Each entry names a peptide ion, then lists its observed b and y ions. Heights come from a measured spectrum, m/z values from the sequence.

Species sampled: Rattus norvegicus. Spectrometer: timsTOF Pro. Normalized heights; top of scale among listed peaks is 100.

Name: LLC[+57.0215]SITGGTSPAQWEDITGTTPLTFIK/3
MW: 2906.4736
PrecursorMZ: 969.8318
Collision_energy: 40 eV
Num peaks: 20
387.2061 77 b3
508.3130 63 y4
587.3221 59 b5
688.3698 53 b6
718.4498 45 y6
745.3913 10 b7
802.4128 69 b8
811.4272 100 y14++
819.4975 31 y7
875.4565 56 y15++
903.4604 56 b9
920.5452 48 y8
959.5015 61 y17++
977.5666 83 y9
990.4924 65 b10
1003.0175 49 y18++
1078.6143 52 y10
1158.5824 41 b12
1306.7253 22 y12
1472.7202 67 b14

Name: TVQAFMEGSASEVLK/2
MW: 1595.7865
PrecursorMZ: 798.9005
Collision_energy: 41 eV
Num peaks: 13
329.1819 46 b3
400.2191 41 b4
547.2875 100 b5
575.3399 46 y5
646.3770 56 y6
678.3279 44 b6
733.4091 26 y7
790.4305 67 y8
807.3705 59 b7
864.3920 86 b8
919.4731 50 y9
1050.5135 53 y10
1197.5820 31 y11

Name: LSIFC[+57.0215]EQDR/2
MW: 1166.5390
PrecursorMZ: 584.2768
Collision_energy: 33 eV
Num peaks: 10
290.1459 63 y2
314.2074 43 b3
418.2045 59 y3
547.2471 51 y4
621.3065 7 b5
707.2777 75 y5
854.3461 100 y6
878.4077 20 b7
967.4302 63 y7
1054.4623 50 y8

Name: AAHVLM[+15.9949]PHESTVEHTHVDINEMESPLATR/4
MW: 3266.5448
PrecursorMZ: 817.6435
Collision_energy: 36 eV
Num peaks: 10
347.2037 100 y3
492.2929 50 b5
557.3406 47 y5
773.4152 39 y7
778.3698 76 b14++
856.9172 71 y15++
904.4557 8 y8
1061.0127 59 b19++
1198.0634 68 y21++
1375.6522 37 y12

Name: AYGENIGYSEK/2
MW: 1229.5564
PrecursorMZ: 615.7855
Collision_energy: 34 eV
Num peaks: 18
235.1077 4 b2
276.1554 3 y2
292.1292 2 b3
363.1874 5 y3
421.1718 1 b4
526.2507 6 y4
535.2147 3 b5
583.2722 43 y5
648.2988 3 b6
696.3563 16 y6
705.3203 2 b7
810.3992 24 y7
868.3835 1 b8
939.4418 8 y8
955.4156 2 b9
996.4633 100 y9
1084.4581 1 b10
1159.5266 2 y10

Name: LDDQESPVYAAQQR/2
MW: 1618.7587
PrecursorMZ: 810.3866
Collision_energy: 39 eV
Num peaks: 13
303.1775 89 y2
431.2361 38 y3
502.2732 100 y4
573.3104 27 y5
601.2464 77 b5
688.2784 55 b6
736.3737 64 y6
785.3312 24 b7
884.3996 47 b8
932.4949 27 y8
1019.5269 81 y9
1118.5000 26 b10
1148.5695 18 y10

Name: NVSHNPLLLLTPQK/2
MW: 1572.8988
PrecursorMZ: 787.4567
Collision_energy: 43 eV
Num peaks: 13
372.2242 100 y3
438.2096 52 b4
473.2718 52 y4
552.2525 67 b5
586.3559 52 y5
699.4399 55 y6
762.3893 48 b7
812.5240 54 y7
875.4734 48 b8
988.5574 48 b9
1022.6608 78 y9
1101.6415 51 b10
1136.7037 7 y10